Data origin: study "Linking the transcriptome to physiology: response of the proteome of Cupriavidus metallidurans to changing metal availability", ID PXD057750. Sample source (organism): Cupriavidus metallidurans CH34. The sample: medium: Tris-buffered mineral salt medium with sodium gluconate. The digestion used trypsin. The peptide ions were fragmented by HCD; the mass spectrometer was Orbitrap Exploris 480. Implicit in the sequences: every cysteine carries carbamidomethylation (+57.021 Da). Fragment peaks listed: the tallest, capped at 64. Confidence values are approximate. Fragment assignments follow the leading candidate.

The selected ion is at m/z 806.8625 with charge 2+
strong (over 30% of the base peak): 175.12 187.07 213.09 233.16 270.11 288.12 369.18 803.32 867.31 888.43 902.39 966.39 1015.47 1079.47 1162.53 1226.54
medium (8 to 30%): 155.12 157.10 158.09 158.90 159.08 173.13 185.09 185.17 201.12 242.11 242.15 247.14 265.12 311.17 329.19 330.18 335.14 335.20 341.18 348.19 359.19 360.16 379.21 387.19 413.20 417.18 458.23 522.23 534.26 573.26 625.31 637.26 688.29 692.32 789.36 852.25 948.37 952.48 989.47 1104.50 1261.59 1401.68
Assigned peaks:
175.12,y1+ +R
522.23,y4+ +EAM[Oxidation]
637.26,y5+ +D
867.31,y7+ +DD
966.39,y8+ +V
1079.47,y9+ +I
1226.54,y10+ +F
187.07,b2+ +GE
288.12,b3+ +T
387.19,b4+ +V
534.26,b5+ +F
158.09,y1-NH3+
329.19,y3-CH4SO+
573.26,y5-CH4SO+
688.29,y6-CH4SO+
803.32,y7-CH4SO+
902.39,y8-CH4SO+
948.37,y8-H2O+
1015.47,y9-CH4SO+
1162.53,y10-CH4SO+
270.11,b3-H2O+
369.18,b4-H2O+
159.08,a2+
359.19,a4+
330.18,int TVF-H2O
348.19,int TVF
Best match: GETVFIVDDDEAM[Oxidation]R 99%
PTMs: oxidation on M13 | Monoisotopic mass: 1611.7087 Da | Precursor mass error: +1.1 ppm | Intensity explained: 65% | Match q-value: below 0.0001 | Organism: Cupriavidus metallidurans | Measured neutral mass: 1611.710 Da